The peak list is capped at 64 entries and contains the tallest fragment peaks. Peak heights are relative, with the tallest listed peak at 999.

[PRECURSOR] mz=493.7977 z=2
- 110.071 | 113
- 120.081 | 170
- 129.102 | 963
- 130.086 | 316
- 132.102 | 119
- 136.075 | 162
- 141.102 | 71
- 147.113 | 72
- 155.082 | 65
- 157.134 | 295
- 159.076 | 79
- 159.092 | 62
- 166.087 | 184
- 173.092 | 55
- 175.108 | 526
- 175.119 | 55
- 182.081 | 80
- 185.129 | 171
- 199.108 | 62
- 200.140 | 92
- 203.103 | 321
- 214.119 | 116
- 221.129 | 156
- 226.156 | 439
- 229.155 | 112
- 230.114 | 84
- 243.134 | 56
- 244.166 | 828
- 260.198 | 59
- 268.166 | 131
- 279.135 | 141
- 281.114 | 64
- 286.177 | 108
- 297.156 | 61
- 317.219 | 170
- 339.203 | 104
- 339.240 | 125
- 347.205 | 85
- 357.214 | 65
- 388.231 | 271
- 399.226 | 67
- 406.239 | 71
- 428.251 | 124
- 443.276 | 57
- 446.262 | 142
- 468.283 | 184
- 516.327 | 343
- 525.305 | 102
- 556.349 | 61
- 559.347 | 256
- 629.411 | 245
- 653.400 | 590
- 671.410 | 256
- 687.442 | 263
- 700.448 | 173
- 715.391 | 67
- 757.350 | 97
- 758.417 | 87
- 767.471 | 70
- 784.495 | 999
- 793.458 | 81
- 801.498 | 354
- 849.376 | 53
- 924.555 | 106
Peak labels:
mz,ion
132.102,y1
175.108,a2
203.103,b2
260.198,y2
317.219,y3
339.240,internal PKI
428.251,b4
443.276,y8^2+
446.262,y4
468.283,internal PKIE
525.305,internal PKIEG
559.347,y5
653.400,internal PKIEGK
687.442,y6
767.471,y7-NH3
784.495,y7
Best match: TTPKIEGKL
ID confidence: almost certain
Modifications: none; Elemental formula: C44H79N11O14; Matched intensity: 34%; Backbone bonds with an ion: 8 of 8; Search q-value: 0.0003; Taxon: Caenorhabditis elegans

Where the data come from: The sample originates from Caenorhabditis elegans. Conditions of this sample: strain: syp-4::ha(ie29); gfp::cosa-1(meIs8); genotype: HA-tagged SYP-4, GFP-tagged COSA-1; material: meiotic nuclei from germline; time: young adult (48 hours after L1); medium: peptone-enriched nematode growth medium with E. coli OP50; treatment: bait: anti-HA antibody (SYP-4::HA); extract: anti-HA immunoprecipitation, in-gel digestion. Protease: chymotrypsin.